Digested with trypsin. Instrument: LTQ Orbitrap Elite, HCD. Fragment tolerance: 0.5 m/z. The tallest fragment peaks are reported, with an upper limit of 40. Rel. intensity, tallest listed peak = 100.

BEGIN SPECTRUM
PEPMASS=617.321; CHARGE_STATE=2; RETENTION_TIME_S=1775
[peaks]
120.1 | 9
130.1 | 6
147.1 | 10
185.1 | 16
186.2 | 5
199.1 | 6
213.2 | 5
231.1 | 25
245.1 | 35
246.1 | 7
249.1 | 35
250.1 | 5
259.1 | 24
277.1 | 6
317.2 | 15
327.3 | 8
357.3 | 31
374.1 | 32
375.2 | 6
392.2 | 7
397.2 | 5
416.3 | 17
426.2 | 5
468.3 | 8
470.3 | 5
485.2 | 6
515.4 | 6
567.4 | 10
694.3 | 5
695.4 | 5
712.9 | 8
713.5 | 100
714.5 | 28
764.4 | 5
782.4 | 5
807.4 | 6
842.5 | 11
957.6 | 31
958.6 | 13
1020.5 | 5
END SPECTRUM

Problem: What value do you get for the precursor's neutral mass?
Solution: Subtract 1.00728 from the m/z and multiply the result by 2: 1232.627 Da.

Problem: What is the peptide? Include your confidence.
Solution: EFDEPTVVAVK (secure)

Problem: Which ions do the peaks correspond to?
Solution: imm. F = 120.1, y1-NH3 = 130.1, y1 = 147.1, a2 = 249.1, b2-H2O = 259.1, b2 = 277.1, y3 = 317.2, y7(2+) = 357.3, b3-H2O = 374.1, b3-H2O iso1 = 375.2, b3 = 392.2, y4 = 416.3, y9-H2O(2+) = 470.3, y5 = 515.4, y7 = 713.5, y7 iso1 = 714.5, y8 = 842.5, y9 = 957.6, y9 iso1 = 958.6